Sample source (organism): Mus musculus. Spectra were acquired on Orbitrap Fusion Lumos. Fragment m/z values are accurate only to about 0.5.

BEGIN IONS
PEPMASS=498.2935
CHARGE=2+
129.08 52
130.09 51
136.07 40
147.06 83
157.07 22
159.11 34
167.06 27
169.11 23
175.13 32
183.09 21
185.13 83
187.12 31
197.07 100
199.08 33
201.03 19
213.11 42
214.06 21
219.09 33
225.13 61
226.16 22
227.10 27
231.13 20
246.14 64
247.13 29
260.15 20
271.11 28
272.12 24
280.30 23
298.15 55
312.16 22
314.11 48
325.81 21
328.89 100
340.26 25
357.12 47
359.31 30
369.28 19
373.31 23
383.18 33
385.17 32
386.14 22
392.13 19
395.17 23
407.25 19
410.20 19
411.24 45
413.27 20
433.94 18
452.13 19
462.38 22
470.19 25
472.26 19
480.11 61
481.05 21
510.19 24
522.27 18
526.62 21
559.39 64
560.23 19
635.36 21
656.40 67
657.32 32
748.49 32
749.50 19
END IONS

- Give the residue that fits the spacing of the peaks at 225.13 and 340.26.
  Observed 115.13, residue mass 115.03, matched to aspartate (D).

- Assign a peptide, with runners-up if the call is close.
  {"[Gln->pyro-Glu]-QLDPSLLVK": "confident"}

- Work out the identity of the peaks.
  y1-H2O	129.08
y1	147.06
a2	197.07
b2	225.13
y2	246.14
y5^2+	280.30
a3	312.16
y6^2+	328.89
b3	340.26
y3	359.31
y4	472.26
y5	559.39
y5 M+1	560.23
y6	656.40
y6 M+1	657.32